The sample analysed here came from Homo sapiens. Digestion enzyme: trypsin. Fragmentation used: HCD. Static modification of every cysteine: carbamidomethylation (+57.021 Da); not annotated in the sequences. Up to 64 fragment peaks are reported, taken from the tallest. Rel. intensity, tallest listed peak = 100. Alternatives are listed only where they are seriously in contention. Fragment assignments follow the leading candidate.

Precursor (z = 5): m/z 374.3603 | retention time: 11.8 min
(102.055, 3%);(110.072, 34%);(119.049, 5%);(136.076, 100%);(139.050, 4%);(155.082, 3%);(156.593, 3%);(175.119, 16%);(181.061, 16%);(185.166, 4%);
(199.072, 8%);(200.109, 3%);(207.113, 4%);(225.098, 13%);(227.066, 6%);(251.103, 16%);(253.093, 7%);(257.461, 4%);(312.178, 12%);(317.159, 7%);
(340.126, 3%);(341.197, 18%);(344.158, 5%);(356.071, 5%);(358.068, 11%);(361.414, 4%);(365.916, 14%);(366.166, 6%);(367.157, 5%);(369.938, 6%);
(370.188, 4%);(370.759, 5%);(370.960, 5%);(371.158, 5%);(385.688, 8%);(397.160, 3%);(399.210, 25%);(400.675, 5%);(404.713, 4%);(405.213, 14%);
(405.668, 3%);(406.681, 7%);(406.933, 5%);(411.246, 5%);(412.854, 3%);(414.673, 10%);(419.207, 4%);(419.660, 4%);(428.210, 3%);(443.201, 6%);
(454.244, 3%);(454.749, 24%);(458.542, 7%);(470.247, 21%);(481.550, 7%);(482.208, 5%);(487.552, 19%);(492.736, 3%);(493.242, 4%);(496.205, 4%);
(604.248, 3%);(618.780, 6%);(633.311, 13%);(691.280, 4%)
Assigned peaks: 175.119 is y1 | 312.178 is y2 | 156.593 is y2++ | 399.210 is y3 | 200.109 is y3++ | 470.247 is y4 | 633.311 is y5 | 317.159 is y5++ | 385.688 is y6++ | 257.461 is y6+++ | 443.201 is y7++ | 492.736 is y8++ | 618.780 is y10++ | 412.854 is y10+++ | 458.542 is y11+++ | 487.552 is y12+++ | 227.066 is b2-H2O | 102.055 is a1 | 370.759 is precursor-H2O^5 | 370.960 is precursor-NH3^5 | 225.098 is internal SH | 251.103 is internal YS | 253.093 is internal HD | 340.126 is internal SHD | 110.072 is imm(H) | 136.076 is imm(Y) | 371.158 is precursor-NH3^5 isotope
Ranked matches:
- EDYSHDHVDHYASHR - very high
Monoisotopic mass: 1866.7670 Da
Explained intensity: 59%
Bond coverage: 11 of 14
Organism: Homo sapiens
Observed mass: 1866.765 Da
Residues the ladder does not order: E1-Y3, D6-H7